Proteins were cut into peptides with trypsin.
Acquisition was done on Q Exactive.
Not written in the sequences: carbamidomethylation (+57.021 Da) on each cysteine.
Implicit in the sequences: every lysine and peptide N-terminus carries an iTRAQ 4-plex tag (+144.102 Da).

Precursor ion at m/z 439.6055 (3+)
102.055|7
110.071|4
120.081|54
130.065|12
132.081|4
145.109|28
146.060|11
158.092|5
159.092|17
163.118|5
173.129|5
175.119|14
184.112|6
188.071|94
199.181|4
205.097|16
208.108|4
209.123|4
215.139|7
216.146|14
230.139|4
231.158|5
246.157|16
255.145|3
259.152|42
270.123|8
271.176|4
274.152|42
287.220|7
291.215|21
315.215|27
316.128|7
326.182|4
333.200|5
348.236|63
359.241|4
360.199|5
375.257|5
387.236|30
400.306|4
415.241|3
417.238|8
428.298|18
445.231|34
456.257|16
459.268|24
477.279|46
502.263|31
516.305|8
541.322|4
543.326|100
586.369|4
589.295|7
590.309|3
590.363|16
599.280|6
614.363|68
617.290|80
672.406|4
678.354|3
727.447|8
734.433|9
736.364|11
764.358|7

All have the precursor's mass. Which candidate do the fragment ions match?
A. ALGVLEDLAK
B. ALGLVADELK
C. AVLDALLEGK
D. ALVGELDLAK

Candidate C. Matched b and y ions by option: 4 for A, 2 for B, 10 for C and 6 for D.

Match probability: 99%
Peak labels:
* 543.326 = b4
* 614.363 = b5
* 348.236 = y2
* 477.279 = y3
* 145.109 = whole tag
* 315.215 = b2
* 459.268 = y3-H2O
* 291.215 = y1
* 428.298 = b3
* 590.363 = y4
* 216.146 = b1
* 727.447 = b6
* 287.220 = a2
* 102.055 = immonium E
* 230.139 = y3-H2O++
* 586.369 = a5
* 400.306 = a3